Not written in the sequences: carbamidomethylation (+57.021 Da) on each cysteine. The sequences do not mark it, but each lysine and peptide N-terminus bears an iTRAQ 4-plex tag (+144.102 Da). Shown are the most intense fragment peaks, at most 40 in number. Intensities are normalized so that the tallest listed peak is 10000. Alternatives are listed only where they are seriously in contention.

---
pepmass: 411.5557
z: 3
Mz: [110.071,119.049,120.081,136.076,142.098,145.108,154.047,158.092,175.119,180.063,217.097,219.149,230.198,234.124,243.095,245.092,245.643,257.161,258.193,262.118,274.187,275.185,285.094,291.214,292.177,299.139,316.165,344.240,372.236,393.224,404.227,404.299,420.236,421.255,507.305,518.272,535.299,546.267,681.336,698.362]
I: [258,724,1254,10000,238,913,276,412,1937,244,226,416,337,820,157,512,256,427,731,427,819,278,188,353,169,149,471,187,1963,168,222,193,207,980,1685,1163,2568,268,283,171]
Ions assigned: immonium F = 120.08; immonium Y = 136.08; intact tag = 145.11; y1-NH3 = 158.09; y1 = 175.12; a1 = 230.20; internal NF-CO = 234.12; y2-NH3 = 257.16; b1 = 258.19; internal NF = 262.12; y2 = 274.19; a2 = 344.24; b2 = 372.24; y3-NH3 = 404.23; y3 = 421.26; a3 = 507.31; b3-NH3 = 518.27; b3 = 535.30; b4-NH3 = 681.34; b4 = 698.36
Best hit: INYYNFVR
How sure: 0.99
Mods: only the fixed ones; Theoretical neutral mass: 1231.6471 Da; Mass error: -1.5 ppm; Bond coverage: 7 of 7; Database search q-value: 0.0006; Neutral mass: 1231.645 Da

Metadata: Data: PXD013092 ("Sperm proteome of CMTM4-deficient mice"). Species sampled: Mus musculus. Sample conditions: material: sperm; itraq mix: Cmtm4 knockout and wild type. Cleavage enzyme: trypsin. Source instrument: Q Exactive.